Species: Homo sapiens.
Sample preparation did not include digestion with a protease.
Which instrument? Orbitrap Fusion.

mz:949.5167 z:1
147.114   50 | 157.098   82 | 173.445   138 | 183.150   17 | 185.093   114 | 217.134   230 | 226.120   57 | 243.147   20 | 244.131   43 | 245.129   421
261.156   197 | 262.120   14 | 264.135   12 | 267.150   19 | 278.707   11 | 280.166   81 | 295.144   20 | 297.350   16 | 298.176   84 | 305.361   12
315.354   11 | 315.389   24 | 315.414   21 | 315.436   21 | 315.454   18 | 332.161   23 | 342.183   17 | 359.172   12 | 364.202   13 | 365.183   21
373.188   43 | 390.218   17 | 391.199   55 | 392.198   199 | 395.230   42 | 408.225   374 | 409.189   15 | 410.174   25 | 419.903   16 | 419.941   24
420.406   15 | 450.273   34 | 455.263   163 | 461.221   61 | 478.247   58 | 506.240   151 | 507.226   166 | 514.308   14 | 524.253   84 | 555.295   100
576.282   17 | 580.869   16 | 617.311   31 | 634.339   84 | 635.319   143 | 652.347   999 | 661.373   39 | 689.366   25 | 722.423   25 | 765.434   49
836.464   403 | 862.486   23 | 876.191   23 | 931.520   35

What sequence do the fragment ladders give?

The precursor has m/z 949.5167 and charge 1+, which gives a neutral mass of 948.509 Da.

y ladder, starting at 19.018 for water plus a proton, read from the C-terminus:
y1 147.114: +128.096 = K
y2 261.156: +114.042 = N
y3 408.225: +147.069 = F
y4 555.295: +147.070 = F
y5 652.347: +97.052 = P
y6 765.434: +113.087 = L/I
y7 862.486: +97.052 = P
From the final y ion to the full peptide (MH+): 87.03 = S

b series, N-terminal end first, starting from the mass of a proton (1.007):
b2 185.093: +184.086 = a gap that fits P + S (order open)
b3 298.176: +113.083 = L/I
b4 395.230: +97.054 = P
b6 689.366: +294.136 = perhaps F + F
From the final b ion to the whole peptide (MH+ minus water): 242.14 = a gap that fits E + L/I, or K + N (order open)

The peptide matched here is SPIPFFNK; its mass is calculated as 948.507 Da. The steps do not tell L from I, so the letters chosen there are not shown by the ladders.

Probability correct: 0.99
Peaks accounted for: 147.114 (y1 +K); 261.156 (y2 +N); 408.225 (y3 +F); 555.295 (y4 +F); 652.347 (y5 +P); 765.434 (y6 +I); 862.486 (y7 +P); 185.093 (b2 +SP); 298.176 (b3 +I); 395.230 (b4 +P); 689.366 (b6 +FF); 243.147 (y2-H2O); 390.218 (y3-H2O); 635.319 (y5-NH3); 157.098 (a2); 661.373 (a6); 217.134 (internal PF-CO); 245.129 (internal PF); 262.120 (internal FN); 267.150 (internal FF-CO); 295.144 (internal FF); 392.198 (internal PFF); 409.189 (internal FFN); 455.263 (internal PIPF); 506.240 (internal PFFN)